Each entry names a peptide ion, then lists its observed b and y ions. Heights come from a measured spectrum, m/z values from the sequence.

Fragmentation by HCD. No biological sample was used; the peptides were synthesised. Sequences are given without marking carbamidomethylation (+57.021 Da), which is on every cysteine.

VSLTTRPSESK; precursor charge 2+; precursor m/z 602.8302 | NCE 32
147.113 : 73.0 = y1+
187.108 : 36.0 = b2+
234.145 : 78.0 = y2+
300.192 : 2.0 = b3+
363.187 : 2.0 = y3+
401.239 : 4.0 = b4+
450.219 : 2.0 = y4+
453.238 : 16.0 = y8++
509.780 : 55.0 = y9++
529.777 : 3.0 = b10++
547.272 : 23.0 = y5+
553.296 : 100.0 = y10++
658.388 : 18.0 = b6+
703.373 : 10.0 = y6+
804.421 : 30.0 = y7+
842.473 : 4.0 = b8+
905.469 : 67.0 = y8+
971.516 : 42.0 = b9+
1018.553 : 42.0 = y9+
1058.548 : 46.0 = b10+
1105.585 : 43.0 = y10+

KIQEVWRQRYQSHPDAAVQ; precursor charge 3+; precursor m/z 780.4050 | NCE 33
147.076 : 100.0 = y1+
242.186 : 3.1 = b2+
246.145 : 31.3 = y2+
600.299 : 4.7 = y6+
758.413 : 3.1 = b11++
801.929 : 4.7 = b12++
870.458 : 64.1 = b13++
976.498 : 42.2 = b15++
985.485 : 3.1 = y16++
1012.016 : 15.6 = b16++
1047.535 : 37.5 = b17++
1049.514 : 4.7 = y17++
1097.069 : 14.1 = b18++
1106.056 : 1.6 = y18++

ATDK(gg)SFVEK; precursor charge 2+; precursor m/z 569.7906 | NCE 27
147.113 : 55.0 = y1+
173.092 : 42.0 = b2+
276.155 : 46.0 = y2+
375.224 : 25.0 = y3+
483.748 : 75.0 = y7++
530.257 : 28.0 = b4+
534.272 : 63.0 = y8++
609.324 : 61.0 = y5+
764.357 : 11.0 = b6+
851.462 : 42.0 = y6+
863.426 : 23.0 = b7+
966.489 : 100.0 = y7+

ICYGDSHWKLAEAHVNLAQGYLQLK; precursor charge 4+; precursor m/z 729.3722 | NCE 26
147.113 : 5.0 = y1+
260.197 : 5.0 = y2+
274.122 : 32.0 = b2+
388.255 : 2.0 = y3+
501.340 : 4.0 = y4+
510.206 : 2.0 = b8++
623.861 : 3.0 = y11++
627.962 : 10.0 = b16+++
630.795 : 2.0 = b10++
665.656 : 6.0 = b17+++
689.335 : 3.0 = b18+++
721.424 : 8.0 = y6+
727.909 : 8.0 = y13++
769.418 : 8.0 = y20+++
805.383 : 5.0 = b21+++
826.768 : 20.0 = y22+++
827.949 : 3.0 = y15++
849.483 : 8.0 = y7+
881.122 : 100.0 = y23+++
884.491 : 4.0 = y16++
920.520 : 12.0 = y8+
934.466 : 57.0 = y24+++
941.439 : 4.0 = b16++
948.539 : 7.0 = y17++
997.981 : 3.0 = b17++
1033.499 : 3.0 = b18++
1033.604 : 5.0 = y9+
1041.578 : 3.0 = y18++
1147.647 : 12.0 = y10+
1246.715 : 3.0 = y11+

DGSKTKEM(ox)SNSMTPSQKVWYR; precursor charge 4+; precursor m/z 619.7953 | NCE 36
173.056 : 14.0 = b2+
175.119 : 29.0 = y1+
260.088 : 5.0 = b3+
338.182 : 21.0 = y2+
376.216 : 9.0 = y5++
388.183 : 5.0 = b4+
447.205 : 4.0 = b8++
483.761 : 6.0 = y7++
489.230 : 11.0 = b5+
524.262 : 92.0 = y3+
532.288 : 43.0 = y8++
582.812 : 17.0 = y9++
591.259 : 14.0 = b11++
623.330 : 100.0 = y4+
648.332 : 5.0 = y10++
691.848 : 12.0 = y11++
707.303 : 12.0 = b13++
746.368 : 5.0 = b7+
751.425 : 50.0 = y5+
792.385 : 7.0 = y13++
879.484 : 20.0 = y6+
966.516 : 24.0 = y7+
1063.568 : 43.0 = y8+
1164.616 : 6.0 = y9+

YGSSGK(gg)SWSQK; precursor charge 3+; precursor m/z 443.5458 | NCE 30
147.113 : 33.0 = y1+
221.092 : 41.0 = b2+
274.645 : 1.0 = y4++
275.171 : 14.0 = y2+
308.124 : 11.0 = b3+
318.161 : 3.0 = y5++
362.203 : 69.0 = y3+
395.156 : 2.0 = b4+
439.230 : 14.0 = y6++
452.178 : 4.0 = b5+
467.741 : 13.0 = y7++
511.257 : 21.0 = y8++
548.283 : 41.0 = y4+
554.773 : 46.0 = y9++
583.283 : 19.0 = y10++
635.315 : 100.0 = y5+
694.315 : 4.0 = b6+
781.348 : 2.0 = b7+
877.453 : 13.0 = y6+
934.474 : 13.0 = y7+
1021.506 : 6.0 = y8+